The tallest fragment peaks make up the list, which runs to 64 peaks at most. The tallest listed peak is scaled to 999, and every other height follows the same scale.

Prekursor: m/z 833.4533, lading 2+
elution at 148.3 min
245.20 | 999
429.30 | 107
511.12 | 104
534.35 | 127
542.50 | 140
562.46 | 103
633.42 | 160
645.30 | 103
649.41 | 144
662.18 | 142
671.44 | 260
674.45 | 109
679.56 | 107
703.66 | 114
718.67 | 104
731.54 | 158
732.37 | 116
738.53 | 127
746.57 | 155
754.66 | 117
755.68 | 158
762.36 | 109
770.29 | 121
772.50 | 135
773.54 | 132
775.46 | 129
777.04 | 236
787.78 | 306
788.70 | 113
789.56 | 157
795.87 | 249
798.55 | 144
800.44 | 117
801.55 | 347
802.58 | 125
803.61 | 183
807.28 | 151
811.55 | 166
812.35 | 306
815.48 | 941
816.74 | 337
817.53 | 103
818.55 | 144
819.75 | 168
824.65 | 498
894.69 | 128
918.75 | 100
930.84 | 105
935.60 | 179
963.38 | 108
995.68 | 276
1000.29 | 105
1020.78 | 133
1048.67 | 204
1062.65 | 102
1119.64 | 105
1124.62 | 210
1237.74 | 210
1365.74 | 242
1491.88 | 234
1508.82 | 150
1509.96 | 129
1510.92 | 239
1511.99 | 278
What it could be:
#1 [+229.1629]-AQLETYISNLER | 99%
Mods: a TMT 6/10/11-plex tag on the N-terminus; Theoretical neutral mass: 1664.8936 Da; Mass error: -1.0 ppm; Explained intensity: 24%; Bond coverage: 8 of 11; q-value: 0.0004; Protein match: Polypeptide N-acetylgalactosaminyltransferase 4 (Galnt4, O08832); Protein's organism: Mus musculus
Assignments:
ion	m/z
y6	731.54
y7	894.69
y8	995.68
y9	1124.62
y10	1237.74
y11	1365.74
b2	429.30
b3	542.50
b4	671.44
b5	772.50
b6	935.60
b7	1048.67
b11	1491.88
p-H2O++	824.65

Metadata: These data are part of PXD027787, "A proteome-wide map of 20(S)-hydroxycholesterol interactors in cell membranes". Sample origin: Mus musculus. A biotinylated, photoreactive chemoproteomics probe mimicking the osteogenic oxysterol 20(S)-hydroxycholesterol was used to map its protein interactors in membranes of living mouse fibroblasts. Probe pulldowns with competition by 20(S)-hydroxycholesterol and related sterols were quantified by TMT multiplexing or label-free analysis. Biotinylated probe pulldowns from NIH3T3 cell lysates; on-bead reduction, alkylation and trypsin digestion; C18 stage-tip desalting; TMT6/TMT10 labelling or label-free; Orbitrap Eclipse with real-time search and Q Exactive HF. The sample: strain: NIH3T3; material: cell lysate; extract: biotinylated 20(S)-hydroxycholesterol probe pulldown; method: TMT10plex labelling, real-time search. Enzyme used for proteolysis: trypsin. Fragmentation | CID. Fragment masses are of low resolution, good to about 0.5 m/z.